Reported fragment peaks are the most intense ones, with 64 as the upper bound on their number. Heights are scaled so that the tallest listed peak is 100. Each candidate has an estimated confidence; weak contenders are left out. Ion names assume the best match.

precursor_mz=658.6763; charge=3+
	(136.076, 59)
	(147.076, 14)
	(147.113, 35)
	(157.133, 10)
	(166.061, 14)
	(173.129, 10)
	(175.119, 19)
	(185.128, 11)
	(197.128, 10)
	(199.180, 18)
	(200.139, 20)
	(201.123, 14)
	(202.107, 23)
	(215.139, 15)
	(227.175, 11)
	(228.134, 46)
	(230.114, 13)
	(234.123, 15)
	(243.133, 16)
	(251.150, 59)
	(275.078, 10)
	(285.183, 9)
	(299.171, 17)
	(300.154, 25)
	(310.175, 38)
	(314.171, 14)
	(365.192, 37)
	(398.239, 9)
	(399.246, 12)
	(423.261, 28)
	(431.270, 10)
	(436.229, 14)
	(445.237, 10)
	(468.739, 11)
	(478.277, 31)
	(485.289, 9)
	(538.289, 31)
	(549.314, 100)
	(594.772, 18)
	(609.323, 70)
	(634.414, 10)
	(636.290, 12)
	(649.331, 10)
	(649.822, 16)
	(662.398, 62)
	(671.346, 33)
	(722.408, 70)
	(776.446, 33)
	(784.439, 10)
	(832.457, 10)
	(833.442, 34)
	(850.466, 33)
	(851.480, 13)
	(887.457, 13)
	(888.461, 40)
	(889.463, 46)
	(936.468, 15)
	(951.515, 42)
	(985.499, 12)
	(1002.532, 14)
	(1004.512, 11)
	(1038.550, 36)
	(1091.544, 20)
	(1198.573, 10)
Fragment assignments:
147.113	y(1)+
310.175	y(2)+
423.261	y(3)+
538.289	y(4)+
609.323	y(5)+
722.408	y(6)+
850.466	y(7)+
951.515	y(8)+
1038.550	y(9)+
1198.573	y(10)+
251.150	b(2)+
365.192	b(3)+
478.277	b(4)+
549.314	b(5)+
662.398	b(6)+
776.446	b(7)+
936.468	b(8)+
468.739	b(8)++
147.076	y(2)-NH3++
832.457	y(7)-H2O+
833.442	y(7)-NH3+
157.133	LA-CO internal
185.128	LA internal
200.139	NL-CO internal
228.134	NL internal
230.114	TQ internal
275.078	NC[Carbamidomethyl] internal
299.171	NLA internal
300.154	LAD internal
436.229	HNLA internal
136.076	Y immonium
Candidate: IHNLALNC[Carbamidomethyl]STQLADLYK
Conf.: 99%
Chemical formula: C86H140N24O27S
Calculated mass: 1973.0040 Da
Intensity explained: 67%
From protein: SEC24 homolog D, COPII coat complex component (Sec24d, Q6NXL1)
Precursor neutral mass: 1973.007 Da

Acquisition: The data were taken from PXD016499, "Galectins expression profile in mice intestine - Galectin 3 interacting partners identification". Species: Mus musculus. Sample conditions: strain: C57BL/6; material: jejunum enterocytes. Proteolytic enzyme: trypsin. Tandem mass spectra were obtained by HCD.